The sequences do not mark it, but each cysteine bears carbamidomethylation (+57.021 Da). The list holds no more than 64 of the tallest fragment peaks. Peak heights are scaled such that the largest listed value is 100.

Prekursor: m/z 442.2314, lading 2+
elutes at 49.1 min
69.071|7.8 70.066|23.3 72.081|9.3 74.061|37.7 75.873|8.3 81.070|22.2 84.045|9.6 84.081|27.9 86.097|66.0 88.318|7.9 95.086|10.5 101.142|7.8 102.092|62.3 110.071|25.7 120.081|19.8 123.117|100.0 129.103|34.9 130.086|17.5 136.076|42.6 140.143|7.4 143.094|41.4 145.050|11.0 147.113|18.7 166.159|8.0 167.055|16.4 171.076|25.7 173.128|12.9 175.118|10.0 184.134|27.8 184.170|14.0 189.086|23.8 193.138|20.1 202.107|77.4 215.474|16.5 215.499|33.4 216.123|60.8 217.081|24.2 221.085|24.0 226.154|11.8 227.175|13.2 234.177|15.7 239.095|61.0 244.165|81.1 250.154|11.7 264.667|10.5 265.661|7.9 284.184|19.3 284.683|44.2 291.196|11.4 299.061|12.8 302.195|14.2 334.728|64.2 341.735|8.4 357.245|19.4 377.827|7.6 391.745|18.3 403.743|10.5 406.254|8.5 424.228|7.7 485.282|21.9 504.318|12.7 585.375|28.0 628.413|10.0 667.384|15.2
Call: TDYFLPK (98%)
Error: -0.5 ppm; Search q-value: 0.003; Protein's organism: Saccharomyces cerevisiae; Precursor neutral mass: 882.448 Da
Explained peaks: 70.066 imm. P, 74.061 a1, 84.081 imm. K-17, 86.097 imm. L/I, 120.081 imm. F, 129.103 y1-18, 130.086 y1-17, 136.076 imm. Y, 147.113 y1, 189.086 a2, 217.081 b2, 226.154 y2-18, 244.165 y2, 357.245 y3, 504.318 y4, 667.384 y5

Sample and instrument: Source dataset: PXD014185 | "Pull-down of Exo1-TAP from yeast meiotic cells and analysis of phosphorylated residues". Source organism: Saccharomyces cerevisiae. Conditions of this sample: strain: VBD2070; material: meiotic cells; genotype: ndt80 deletion, Exo1-TAP, inducible CDC5; treatment: CDC5 induction; time: 8 h 15 min in meiosis (1 h 15 min after CDC5 induction); medium: sporulation medium; extract: Exo1-TAP pull-down, excised gel band. The protein sample was treated with trypsin for digestion. Acquisition details: instrument Q Exactive HF-X, fragmentation HCD.